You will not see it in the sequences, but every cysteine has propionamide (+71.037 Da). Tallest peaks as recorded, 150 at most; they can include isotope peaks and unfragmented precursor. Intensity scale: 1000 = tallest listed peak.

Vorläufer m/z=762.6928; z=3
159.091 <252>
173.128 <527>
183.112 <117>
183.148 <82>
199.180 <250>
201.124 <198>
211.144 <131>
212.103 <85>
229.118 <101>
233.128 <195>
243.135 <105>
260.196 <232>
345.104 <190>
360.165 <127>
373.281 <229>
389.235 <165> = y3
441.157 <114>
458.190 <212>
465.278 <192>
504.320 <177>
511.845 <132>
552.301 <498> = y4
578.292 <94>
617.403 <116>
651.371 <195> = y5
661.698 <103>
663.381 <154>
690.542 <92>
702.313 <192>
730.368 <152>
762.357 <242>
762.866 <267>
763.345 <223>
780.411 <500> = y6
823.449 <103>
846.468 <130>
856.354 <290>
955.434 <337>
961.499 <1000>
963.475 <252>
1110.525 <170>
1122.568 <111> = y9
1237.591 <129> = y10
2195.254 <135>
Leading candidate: ETGSFDAIEVDDNLEVYLEK
Estimated probability: 0.90
Error: -0.9 ppm
Matched intensity: 17%
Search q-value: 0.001
Protein match: Putative auto-transporter adhesin, head GIN domain (SAMN05444388_103180, A0A1M5KRB3)
Protein's organism: Flavobacterium johnsoniae
Observed mass: 2285.057 Da
Residues whose order the peaks leave open: E1-V10, D12-L14, L18-K20

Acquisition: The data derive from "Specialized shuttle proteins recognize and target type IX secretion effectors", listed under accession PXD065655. Sample from Flavobacterium johnsoniae. Sample conditions: strain: CJ1827 (streptomycin-resistant derivative of ATCC 17061); material: cell lysate; medium: Casitone Yeast Extract (CYE); extract: anti-GFP co-immunoprecipitation after DSSO cross-linking. Peptides were produced with trypsin as the protease. MS instrument: Q Exactive Plus. Where isotope peaks gave a fragment's charge, it was converted to its singly charged m/z.